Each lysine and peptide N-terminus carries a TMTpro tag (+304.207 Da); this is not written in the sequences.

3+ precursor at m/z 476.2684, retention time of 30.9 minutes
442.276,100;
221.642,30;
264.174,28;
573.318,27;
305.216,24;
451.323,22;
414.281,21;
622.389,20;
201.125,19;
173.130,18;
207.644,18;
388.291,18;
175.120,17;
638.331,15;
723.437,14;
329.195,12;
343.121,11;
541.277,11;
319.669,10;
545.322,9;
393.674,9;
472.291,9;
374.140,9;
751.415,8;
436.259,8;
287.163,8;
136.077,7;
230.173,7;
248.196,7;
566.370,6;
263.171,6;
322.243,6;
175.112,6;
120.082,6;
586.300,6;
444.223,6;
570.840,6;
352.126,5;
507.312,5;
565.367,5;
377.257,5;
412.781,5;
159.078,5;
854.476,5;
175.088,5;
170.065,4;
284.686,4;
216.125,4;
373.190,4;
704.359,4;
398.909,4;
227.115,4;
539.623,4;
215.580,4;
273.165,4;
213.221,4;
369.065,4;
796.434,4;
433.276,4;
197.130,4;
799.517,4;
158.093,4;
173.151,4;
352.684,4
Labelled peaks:
- y1, 451.32
- y2, 565.37
- y3, 622.39
- y4, 723.44
- y5, 854.48
- b1, 442.28
- b1^2, 221.64
- b2, 573.32
- b2^2, 287.16
- b3, 704.36
- b3^2, 352.68
- a1, 414.28
- a2, 545.32
- whole tag, 305.22
Sequence: HMMTGNK
Probability: 0.99
Calculated monoisotopic mass: 1425.7718 Da
Error: +8.1 ppm
Taxon: Mus musculus
Measured neutral mass: 1425.783 Da
Order not shown by the fragments: none

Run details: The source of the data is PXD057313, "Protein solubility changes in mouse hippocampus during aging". Source organism: Mus musculus. Sample conditions: run type: fraction series; material: hippocampus; fraction: 7. Digestion: trypsin. The peptide ions were fragmented by HCD; the mass spectrometer was Orbitrap Exploris 480.